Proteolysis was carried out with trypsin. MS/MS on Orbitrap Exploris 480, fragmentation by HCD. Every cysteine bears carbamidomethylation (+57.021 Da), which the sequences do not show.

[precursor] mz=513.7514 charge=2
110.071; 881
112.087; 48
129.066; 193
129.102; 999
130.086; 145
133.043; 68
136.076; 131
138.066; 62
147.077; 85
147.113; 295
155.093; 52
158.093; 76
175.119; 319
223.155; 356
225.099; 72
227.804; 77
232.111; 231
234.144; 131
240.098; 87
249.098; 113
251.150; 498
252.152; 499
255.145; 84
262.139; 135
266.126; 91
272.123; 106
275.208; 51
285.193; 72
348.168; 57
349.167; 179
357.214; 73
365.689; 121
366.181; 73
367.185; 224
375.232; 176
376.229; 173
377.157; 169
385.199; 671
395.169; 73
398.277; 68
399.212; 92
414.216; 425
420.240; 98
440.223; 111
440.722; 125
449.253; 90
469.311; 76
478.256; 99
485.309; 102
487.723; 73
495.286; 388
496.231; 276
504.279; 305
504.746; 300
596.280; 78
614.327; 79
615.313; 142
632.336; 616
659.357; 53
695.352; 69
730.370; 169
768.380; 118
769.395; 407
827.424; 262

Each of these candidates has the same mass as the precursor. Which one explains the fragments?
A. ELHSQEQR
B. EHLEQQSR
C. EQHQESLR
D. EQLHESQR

Answer: C

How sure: 0.99
Peak labels: 175.119 is y1, 375.232 is y3, 504.279 is y4, 632.336 is y5, 769.395 is y6, 385.199 is y6^2+, 395.169 is b3, 158.093 is y1-NH3, 614.327 is y5-H2O, 615.313 is y5-NH3, 440.223 is y7-H2O^2+, 440.722 is y7-NH3^2+, 240.098 is b2-H2O, 377.157 is b3-H2O, 504.746 is precursor-H2O^2+, 110.071 is immonium H, 112.087 is immonium R-NH3